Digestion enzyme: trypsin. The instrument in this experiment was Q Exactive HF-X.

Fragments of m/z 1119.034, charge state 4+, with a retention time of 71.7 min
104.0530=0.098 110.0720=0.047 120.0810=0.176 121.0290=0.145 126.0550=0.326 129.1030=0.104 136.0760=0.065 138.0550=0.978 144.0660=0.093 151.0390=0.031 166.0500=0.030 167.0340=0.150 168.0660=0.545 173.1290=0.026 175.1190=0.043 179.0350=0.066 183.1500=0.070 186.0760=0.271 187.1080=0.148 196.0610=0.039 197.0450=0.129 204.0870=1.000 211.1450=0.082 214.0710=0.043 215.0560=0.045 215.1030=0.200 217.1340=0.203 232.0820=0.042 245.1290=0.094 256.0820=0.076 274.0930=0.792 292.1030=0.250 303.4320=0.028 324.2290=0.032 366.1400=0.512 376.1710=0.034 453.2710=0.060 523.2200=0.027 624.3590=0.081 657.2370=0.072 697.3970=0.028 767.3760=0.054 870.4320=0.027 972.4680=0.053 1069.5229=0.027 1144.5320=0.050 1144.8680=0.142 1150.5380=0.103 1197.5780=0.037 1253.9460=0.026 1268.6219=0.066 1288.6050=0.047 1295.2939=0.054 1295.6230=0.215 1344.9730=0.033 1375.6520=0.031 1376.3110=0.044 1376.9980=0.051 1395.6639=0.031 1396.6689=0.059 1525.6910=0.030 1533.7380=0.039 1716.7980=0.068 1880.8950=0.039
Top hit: NVMPFPLLEPFNFHDVFQ(deam)PFYDMIHQAQQAMDAHLQR (0.45) or N(deam)VMPFPLLEPFNFHDVFQPFYDMIHQAQQAMDAHLQR (0.30) or NVMPFPLLEPFN(deam)FHDVFQPFYDMIHQAQQAMDAHLQR (0.10)
The doubt is over which residue is modified.
Measured neutral mass: 4472.107 Da
Assigned peaks (best match): 175.1190 [y1]; 624.3590 [y5]; 870.4320 [y7]; 1069.5229 [y9]; 1197.5780 [y10]; 1268.6219 [y11]; 1396.6689 [y12]; 1533.7380 [y13]; 767.3760 [y13(2+)]; 1150.5380 [y19(2+)]; 1288.6050 [y21(2+)]; 1395.6639 [y23(2+)]; 1716.7980 [y28(2+)]; 1144.8680 [y28(3+)]; 1295.6230 [y32(3+)]; 1376.9980 [y34(3+)]; 1880.8950 [b16-NH3]; 104.0530 [imm M]; 110.0720 [imm H]; 120.0810 [imm F]; 136.0760 [imm Y]